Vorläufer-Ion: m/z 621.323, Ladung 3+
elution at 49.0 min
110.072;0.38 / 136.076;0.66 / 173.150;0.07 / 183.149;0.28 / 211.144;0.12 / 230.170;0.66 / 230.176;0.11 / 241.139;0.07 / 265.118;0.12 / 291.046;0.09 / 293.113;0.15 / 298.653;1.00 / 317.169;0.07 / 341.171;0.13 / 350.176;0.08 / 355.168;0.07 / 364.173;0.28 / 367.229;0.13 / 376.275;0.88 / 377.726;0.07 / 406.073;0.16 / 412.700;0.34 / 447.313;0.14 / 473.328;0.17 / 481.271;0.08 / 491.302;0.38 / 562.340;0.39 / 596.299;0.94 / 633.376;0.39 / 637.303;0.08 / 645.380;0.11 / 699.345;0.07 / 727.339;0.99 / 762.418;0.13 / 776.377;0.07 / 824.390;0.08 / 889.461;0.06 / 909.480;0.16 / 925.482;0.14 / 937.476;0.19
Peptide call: [+229.1629]-HNDMPIYEAADK[+229.1629] (confident, 99%)
From protein: E3 ubiquitin-protein ligase UBR4 (UBR4, Q5T4S7); Protein's organism: Homo sapiens; Observed mass: 1860.947 Da; Stretches of unproven order: none
Peaks accounted for:
110.072;0.38 immonium H / 136.076;0.66 immonium Y / 173.150;0.07 none / 183.149;0.28 internal PI-CO / 211.144;0.12 internal PI / 230.170;0.66 tag ion / 230.176;0.11 none / 241.139;0.07 b2++ / 265.118;0.12 internal YE-CO / 291.046;0.09 none / 293.113;0.15 internal YE / 298.653;1.00 b3++ / 317.169;0.07 none / 341.171;0.13 none / 350.176;0.08 none / 355.168;0.07 b4-H2O++ / 364.173;0.28 b4++ / 367.229;0.13 b1 / 376.275;0.88 y1 / 377.726;0.07 none / 406.073;0.16 none / 412.700;0.34 b5++ / 447.313;0.14 none / 473.328;0.17 none / 481.271;0.08 b2 / 491.302;0.38 y2 / 562.340;0.39 y3 / 596.299;0.94 b3 / 633.376;0.39 y4 / 637.303;0.08 none / 645.380;0.11 none / 699.345;0.07 a4 / 727.339;0.99 b4 / 762.418;0.13 y5 / 776.377;0.07 none / 824.390;0.08 b5 / 889.461;0.06 none / 909.480;0.16 a6 / 925.482;0.14 y6 / 937.476;0.19 b6

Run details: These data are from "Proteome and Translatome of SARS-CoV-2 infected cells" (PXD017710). Biological source: Homo sapiens. Human cells were infected with SARS-CoV-2 and their proteome and translatome were profiled at 2, 6, 10 and 24 hours after infection. Samples were multiplexed with TMT labelling, with a bridge channel of control sample, and the pooled multiplex was fractionated by high-pH reversed-phase chromatography. The sample: run type: fraction series; material: cells; fraction: 3. Digested with trypsin. The instrument in this experiment was Q Exactive HF; ions were fragmented by HCD.